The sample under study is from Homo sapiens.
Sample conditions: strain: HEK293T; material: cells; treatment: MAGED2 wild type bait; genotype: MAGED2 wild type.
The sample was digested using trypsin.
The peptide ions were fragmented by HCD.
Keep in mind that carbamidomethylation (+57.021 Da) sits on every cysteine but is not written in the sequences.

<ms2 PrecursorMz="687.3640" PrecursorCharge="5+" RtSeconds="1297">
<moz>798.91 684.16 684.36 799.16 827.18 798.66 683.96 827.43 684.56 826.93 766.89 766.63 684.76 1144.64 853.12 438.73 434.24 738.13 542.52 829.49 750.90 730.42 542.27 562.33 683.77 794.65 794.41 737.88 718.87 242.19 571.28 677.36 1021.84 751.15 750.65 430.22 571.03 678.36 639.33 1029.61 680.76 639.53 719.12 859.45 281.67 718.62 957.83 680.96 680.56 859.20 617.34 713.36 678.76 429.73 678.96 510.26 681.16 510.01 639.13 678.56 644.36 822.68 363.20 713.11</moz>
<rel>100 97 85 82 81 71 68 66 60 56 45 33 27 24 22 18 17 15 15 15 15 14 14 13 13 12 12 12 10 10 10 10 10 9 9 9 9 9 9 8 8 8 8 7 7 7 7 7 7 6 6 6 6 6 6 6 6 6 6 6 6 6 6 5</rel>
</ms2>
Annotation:
m/z 363.20: y3
m/z 434.24: y4
m/z 562.33: y5
m/z 281.67: y5++
m/z 677.36: y6
m/z 438.73: y8++
m/z 1021.84: y26+++
m/z 639.13: y27^5
m/z 242.19: b2
m/z 853.12: b21+++
m/z 957.83: b24+++
m/z 429.73: y8-H2O++
m/z 430.22: y8-NH3++
m/z 683.77: precursor-H2O^5
m/z 683.96: precursor-NH3^5
m/z 639.33: y27^5 isotope
m/z 639.53: y27^5 2nd isotope
m/z 684.16: precursor-NH3^5 isotope
m/z 684.36: precursor-NH3^5 2nd isotope
m/z 684.56: precursor-NH3^5 3rd isotope
Proposed sequence: KLKDVLLQVDDERRNAEQYKDQADKASTR
ID confidence: highly likely
Formula: C144H242N46O51 | Theoretical neutral mass: 3431.7757 Da | Backbone bonds with an ion: 7 of 28 | Source protein: Myosin-9 (MYH9, P35579) | Location: 1843-1871 | Measured neutral mass: 3431.784 Da | Residues whose order the peaks leave open: K1-L2, D4-D21, Q22-A23, S27-R29